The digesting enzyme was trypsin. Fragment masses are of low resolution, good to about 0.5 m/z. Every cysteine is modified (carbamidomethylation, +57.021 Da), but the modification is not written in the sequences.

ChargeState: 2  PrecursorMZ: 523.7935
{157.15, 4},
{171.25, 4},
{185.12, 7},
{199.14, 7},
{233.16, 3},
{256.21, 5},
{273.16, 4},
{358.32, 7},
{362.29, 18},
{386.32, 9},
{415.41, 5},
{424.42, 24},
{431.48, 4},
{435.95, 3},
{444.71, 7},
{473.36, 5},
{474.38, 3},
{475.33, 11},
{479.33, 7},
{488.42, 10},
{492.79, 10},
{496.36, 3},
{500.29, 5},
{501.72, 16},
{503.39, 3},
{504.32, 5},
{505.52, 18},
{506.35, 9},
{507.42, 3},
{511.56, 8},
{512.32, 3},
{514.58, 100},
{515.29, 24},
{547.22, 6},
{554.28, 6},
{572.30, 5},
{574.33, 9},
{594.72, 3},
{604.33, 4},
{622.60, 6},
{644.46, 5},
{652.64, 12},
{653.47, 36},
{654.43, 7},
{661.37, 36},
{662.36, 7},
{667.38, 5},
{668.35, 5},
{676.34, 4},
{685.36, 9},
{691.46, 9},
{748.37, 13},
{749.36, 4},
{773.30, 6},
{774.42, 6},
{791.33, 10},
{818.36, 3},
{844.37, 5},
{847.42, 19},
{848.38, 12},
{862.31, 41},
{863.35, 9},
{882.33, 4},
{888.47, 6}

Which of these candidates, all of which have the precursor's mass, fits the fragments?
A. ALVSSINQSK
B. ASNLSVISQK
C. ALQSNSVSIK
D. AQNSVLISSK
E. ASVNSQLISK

Option B: ASNLSVISQK.

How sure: 99%
Assignments: b3-NH3 = 256.21, b3 = 273.16, y3 = 362.29, b4 = 386.32, b5 = 473.36, y4 = 475.33, y9++ = 488.42, p-H2O++ = 514.58, b6-H2O = 554.28, b6 = 572.30, y5 = 574.33, y6-NH3 = 644.46, y6 = 661.37, y6 isotope = 662.36, b7-H2O = 667.38, b7 = 685.36, y7 = 774.42, y8 = 888.47